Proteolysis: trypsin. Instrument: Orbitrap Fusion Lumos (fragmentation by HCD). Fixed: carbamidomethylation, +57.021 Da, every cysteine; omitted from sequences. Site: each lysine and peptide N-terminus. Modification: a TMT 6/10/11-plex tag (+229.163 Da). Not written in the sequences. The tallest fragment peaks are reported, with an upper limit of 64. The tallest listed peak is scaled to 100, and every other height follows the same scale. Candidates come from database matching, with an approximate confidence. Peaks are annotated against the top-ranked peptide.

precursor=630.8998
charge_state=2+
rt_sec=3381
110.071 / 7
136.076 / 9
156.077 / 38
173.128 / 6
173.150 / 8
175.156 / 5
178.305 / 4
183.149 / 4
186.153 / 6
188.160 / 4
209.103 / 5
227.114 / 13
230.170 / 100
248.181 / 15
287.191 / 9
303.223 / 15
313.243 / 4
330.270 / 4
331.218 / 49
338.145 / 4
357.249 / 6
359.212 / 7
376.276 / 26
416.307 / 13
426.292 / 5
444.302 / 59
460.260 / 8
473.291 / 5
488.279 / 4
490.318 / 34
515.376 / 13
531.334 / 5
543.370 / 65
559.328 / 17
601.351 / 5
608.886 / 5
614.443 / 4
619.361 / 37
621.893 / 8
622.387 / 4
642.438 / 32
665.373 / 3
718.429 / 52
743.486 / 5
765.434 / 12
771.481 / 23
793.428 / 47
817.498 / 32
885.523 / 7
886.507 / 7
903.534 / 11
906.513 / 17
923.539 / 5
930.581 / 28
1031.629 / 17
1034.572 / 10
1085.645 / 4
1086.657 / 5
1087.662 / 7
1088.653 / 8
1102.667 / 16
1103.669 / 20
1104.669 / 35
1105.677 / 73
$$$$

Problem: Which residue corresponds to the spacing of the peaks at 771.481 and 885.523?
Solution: Observed 114.042, residue mass 114.043, matched to asparagine (N).

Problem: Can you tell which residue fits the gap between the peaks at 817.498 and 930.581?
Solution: The spacing of 113.083 matches leucine or isoleucine (L/I), whose residue mass is 113.084.

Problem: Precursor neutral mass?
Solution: 1259.785 Da [(m/z − 1.00728) × 2].

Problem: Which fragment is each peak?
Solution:
376.28 → y1 +K
490.32 → y2 +N
619.36 → y3 +E
718.43 → y4 +V
817.50 → y5 +V
930.58 → y6 +L
331.22 → b1 +T
444.30 → b2 +L
543.37 → b3 +V
642.44 → b4 +V
771.48 → b5 +E
885.52 → b6 +N
473.29 → y2-NH3
601.35 → y3-H2O
426.29 → b2-H2O
303.22 → a1
416.31 → a2
515.38 → a3
614.44 → a4
743.49 → a5
621.89 → precursor-H2O++
622.39 → precursor-NH3++
230.17 → cleaved tag

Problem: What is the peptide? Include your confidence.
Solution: TLVVENK
Confidence: almost certain

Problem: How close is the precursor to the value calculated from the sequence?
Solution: Against the calculated m/z of 630.9000, the error is -0.3 ppm.

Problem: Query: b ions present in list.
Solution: b1, b2, b3, b4, b5 and b6.